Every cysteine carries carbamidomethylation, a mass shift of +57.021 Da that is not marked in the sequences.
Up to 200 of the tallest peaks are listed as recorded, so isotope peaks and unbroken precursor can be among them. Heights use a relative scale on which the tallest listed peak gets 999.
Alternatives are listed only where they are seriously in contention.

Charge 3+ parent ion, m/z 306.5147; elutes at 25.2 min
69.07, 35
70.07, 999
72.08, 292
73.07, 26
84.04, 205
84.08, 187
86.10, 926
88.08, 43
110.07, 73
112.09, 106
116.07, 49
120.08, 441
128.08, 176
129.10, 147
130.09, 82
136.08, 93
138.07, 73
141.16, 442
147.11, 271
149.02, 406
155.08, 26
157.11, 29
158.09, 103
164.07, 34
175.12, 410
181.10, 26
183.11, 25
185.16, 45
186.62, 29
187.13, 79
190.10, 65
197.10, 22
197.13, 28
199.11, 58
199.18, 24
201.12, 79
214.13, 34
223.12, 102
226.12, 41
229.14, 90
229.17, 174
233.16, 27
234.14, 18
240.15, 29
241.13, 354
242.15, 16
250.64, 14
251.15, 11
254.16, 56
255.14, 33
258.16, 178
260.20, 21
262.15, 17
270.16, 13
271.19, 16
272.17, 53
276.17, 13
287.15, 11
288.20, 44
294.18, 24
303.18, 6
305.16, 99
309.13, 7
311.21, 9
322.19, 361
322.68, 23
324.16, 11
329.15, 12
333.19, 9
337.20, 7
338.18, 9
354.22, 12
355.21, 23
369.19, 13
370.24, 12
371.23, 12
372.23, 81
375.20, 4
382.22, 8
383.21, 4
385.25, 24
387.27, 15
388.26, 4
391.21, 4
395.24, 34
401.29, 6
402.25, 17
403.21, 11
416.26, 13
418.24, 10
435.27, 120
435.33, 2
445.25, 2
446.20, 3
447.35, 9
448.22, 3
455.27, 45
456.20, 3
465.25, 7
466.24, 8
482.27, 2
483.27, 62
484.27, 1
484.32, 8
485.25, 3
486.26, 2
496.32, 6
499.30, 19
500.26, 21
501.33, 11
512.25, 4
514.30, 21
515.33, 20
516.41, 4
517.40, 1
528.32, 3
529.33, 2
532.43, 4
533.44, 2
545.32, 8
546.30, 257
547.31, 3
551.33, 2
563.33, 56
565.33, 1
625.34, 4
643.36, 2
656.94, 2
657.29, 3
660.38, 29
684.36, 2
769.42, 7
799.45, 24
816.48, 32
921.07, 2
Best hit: TRPQLFR, 99%
Mods: none
Chemical formula: C41H68N14O10
Calculated mass: 916.5243 Da
Error: -2.2 ppm
Precursor neutral mass: 916.522 Da
Order not fixed by the main ion series: none
Fragment ions: immonium P = 70.07, immonium Q-NH3 = 84.04, immonium L/I = 86.10, immonium R-NH3 = 112.09, immonium F = 120.08, y1-H2O = 157.11, y1-NH3 = 158.09, y1 = 175.12, internal PQ = 226.12, b2-H2O = 240.15, b2-NH3 = 241.13, internal QL = 242.15, internal RP = 254.16, b2 = 258.16, y2 = 322.19, b3-H2O = 337.20, b3-NH3 = 338.18, b3 = 355.21, internal RPQ = 382.22, y3-NH3 = 418.24, y3 = 435.27, a4 = 455.27, b4-H2O = 465.25, b4-NH3 = 466.24, b4 = 483.27, b4 13C = 484.27, y4-H2O = 545.32, y4-NH3 = 546.30, y4-NH3 13C = 547.31, y4 = 563.33, y5-NH3 = 643.36, y5 = 660.38, y6-NH3 = 799.45, y6 = 816.48

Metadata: Sample source (organism): Schistosoma mansoni. Cleaved with trypsin.